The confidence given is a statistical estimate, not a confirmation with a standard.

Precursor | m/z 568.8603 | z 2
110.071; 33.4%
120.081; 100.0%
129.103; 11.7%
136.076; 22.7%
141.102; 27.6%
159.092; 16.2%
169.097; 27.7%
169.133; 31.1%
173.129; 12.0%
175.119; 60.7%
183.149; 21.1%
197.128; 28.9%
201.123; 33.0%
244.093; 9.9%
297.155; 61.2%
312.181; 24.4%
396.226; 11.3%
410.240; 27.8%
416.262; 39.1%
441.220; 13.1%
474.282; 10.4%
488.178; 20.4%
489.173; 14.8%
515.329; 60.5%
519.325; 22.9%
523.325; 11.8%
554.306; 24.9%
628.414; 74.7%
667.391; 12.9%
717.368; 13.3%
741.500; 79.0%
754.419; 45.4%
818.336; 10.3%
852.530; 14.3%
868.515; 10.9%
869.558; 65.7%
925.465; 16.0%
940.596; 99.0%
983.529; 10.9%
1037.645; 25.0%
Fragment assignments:
175.119 → y(1)+ +R
416.262 → y(4)+ +GAL
515.329 → y(5)+ +V
628.414 → y(6)+ +L
741.500 → y(7)+ +L
869.558 → y(8)+ +Q
940.596 → y(9)+ +A
1037.645 → y(10)+ +P
519.325 → y(10)++
197.128 → b(2)+ +VP
396.226 → b(4)+ +AQ
852.530 → y(8)-NH3+
169.133 → a(2)+
141.102 → internal PA-CO
169.097 → internal PA
297.155 → internal PAQ
410.240 → internal PAQL
523.325 → internal PAQLL
Shortlist:
#1 VPAQLLVGALR, probability 99%
Mods: none | Chemical formula: C52H93N15O13 | Monoisotopic mass: 1135.7077 Da | Precursor mass error: -1.5 ppm | Bonds covered: 8 of 10 | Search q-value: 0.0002 | Measured neutral mass: 1135.706 Da | Cleavage: one end was not made by the enzyme | Order not fixed by the main ion series: G8-L10

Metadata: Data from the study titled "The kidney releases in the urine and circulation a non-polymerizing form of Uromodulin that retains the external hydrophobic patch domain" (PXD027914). The sample comes from Homo sapiens. Recorded for this sample: material: urine; method: Orbitrap Exploris 480, FAIMS 3 compensation voltages, 180 min gradient. Digest: trypsin. Which fragmentation method? HCD.